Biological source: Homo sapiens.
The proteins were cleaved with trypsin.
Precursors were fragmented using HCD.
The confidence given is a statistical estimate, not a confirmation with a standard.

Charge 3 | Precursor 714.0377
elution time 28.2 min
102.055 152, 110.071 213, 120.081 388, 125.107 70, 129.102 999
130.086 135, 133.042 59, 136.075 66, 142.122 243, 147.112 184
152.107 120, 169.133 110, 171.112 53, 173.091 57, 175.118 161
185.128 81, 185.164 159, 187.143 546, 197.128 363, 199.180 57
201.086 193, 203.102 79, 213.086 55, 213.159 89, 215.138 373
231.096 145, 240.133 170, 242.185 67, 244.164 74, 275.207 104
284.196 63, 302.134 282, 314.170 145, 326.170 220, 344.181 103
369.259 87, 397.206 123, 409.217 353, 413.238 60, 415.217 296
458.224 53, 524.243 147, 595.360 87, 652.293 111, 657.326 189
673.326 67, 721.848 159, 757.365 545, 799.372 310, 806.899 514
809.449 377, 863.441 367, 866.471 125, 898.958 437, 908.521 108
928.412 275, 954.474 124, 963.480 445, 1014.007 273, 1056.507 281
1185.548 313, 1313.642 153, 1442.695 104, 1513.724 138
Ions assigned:
| m/z | ion |
|---|---|
| 175.118 | y_1 +R |
| 409.217 | y_3 +YA |
| 524.243 | y_4 +D |
| 799.372 | y_6 +FQ |
| 928.412 | y_7 +E |
| 1056.507 | y_8 +K |
| 1185.548 | y_9 +E |
| 1313.642 | y_10 +K |
| 657.326 | y_10^2 |
| 1442.695 | y_11 +E |
| 721.848 | y_11^2 |
| 1513.724 | y_12 +A |
| 757.365 | y_12^2 |
| 806.899 | y_13^2 +V |
| 863.441 | y_14^2 +L |
| 898.958 | y_15^2 +A |
| 963.480 | y_16^2 +E |
| 1014.007 | y_17^2 +T |
| 215.138 | b_2 +LT |
| 344.181 | b_3 +E |
| 415.217 | b_4 +A |
| 954.474 | y_16-18^2 |
| 197.128 | b_2-18 |
| 326.170 | b_3-18 |
| 397.206 | b_4-18 |
| 187.143 | a_2 |
| 171.112 | internal VA |
| 173.091 | internal EA-28 |
| 185.128 | internal AL |
| 185.164 | internal LV-28 |
| 201.086 | internal EA |
| 203.102 | internal TE-28 |
| 213.086 | internal TE-18 |
| 213.159 | internal LV |
| 231.096 | internal TE |
| 284.196 | internal ALV |
| 302.134 | internal TEA |
| 314.170 | internal EAL |
| 413.238 | internal EALV |
| 458.224 | internal AEKE |
| 102.055 | imm. E |
| 120.081 | imm. F |
| 136.075 | imm. Y |
Peptide: LTEALVAEKEKEFQDYAR (confidence 0.99)
Mods: none
Molecular formula: C95H150N24O32
Theoretical neutral mass: 2139.0848 Da
Precursor mass error: +3.0 ppm
Bond coverage: 15 of 17
From protein: Cilia- and flagella- associated protein 210 (CFAP210, Q0VFZ6)
Residues: 459-476
Organism: Homo sapiens
Neutral mass: 2139.091 Da